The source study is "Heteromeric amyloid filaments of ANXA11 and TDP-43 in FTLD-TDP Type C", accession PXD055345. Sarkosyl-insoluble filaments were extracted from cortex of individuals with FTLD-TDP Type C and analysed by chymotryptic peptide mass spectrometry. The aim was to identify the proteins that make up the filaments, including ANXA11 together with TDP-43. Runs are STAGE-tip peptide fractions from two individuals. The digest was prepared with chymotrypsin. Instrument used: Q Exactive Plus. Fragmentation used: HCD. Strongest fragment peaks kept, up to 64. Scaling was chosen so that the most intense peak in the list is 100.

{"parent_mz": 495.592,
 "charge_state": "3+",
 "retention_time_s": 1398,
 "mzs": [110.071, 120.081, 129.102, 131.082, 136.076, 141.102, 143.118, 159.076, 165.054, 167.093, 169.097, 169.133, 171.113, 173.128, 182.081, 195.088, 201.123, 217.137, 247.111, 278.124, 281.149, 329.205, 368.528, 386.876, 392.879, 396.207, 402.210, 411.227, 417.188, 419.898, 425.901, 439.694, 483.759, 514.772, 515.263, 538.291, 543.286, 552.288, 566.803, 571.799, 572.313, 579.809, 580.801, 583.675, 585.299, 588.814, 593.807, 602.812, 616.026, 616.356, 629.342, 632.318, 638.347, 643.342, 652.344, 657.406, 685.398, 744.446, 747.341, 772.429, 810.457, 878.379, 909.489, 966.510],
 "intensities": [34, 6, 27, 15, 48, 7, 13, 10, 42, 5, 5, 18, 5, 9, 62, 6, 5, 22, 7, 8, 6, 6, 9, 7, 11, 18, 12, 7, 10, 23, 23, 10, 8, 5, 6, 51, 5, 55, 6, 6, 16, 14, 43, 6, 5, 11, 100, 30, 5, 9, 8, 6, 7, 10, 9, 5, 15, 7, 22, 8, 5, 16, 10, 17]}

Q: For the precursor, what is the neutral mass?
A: Using (m/z − 1.00728) × 3, the mass is 1483.754 Da.

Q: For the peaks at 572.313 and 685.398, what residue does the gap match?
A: For a gap of 113.085, the match is leucine or isoleucine (L/I), with residue mass 113.084.

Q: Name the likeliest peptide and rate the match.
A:
1) SAVRTGISHGHTVY (99%)

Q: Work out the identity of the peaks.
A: 110.071: Imm-H, 131.082: a2+, 136.076: Imm-Y, 143.118: internal-AV-CO, 159.076: b2+, 167.093: internal-HG-CO, 171.113: internal-AV, 173.128: internal-IS-CO, 182.081: y1+, 195.088: internal-HG, 201.123: internal-IS, 281.149: y2+, 483.759: b10++, 543.286: b11-H2O++, 552.288: b11++, 572.313: b6+, 593.807: b12-H2O++, 602.812: b12++, 643.342: b13-H2O++, 652.344: b13++, 657.406: a7+, 685.398: b7+, 772.429: b8+, 909.489: b9+, 966.510: b10+

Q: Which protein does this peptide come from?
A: ATP-dependent 6-phosphofructokinase, liver type (PFKL, P17858), residues 420 to 433.

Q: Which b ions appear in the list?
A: b2, b6, b7, b8, b9, b10, b11, b12 and b13.

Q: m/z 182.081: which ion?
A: m/z 182.081, ion y1+, the last residue (Y), charge 1+.

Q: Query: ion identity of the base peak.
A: m/z 593.807 is due to b12-H2O++, that is, the first 12 residues (SAVRTGISHGHT), charge 2+ after loss of water.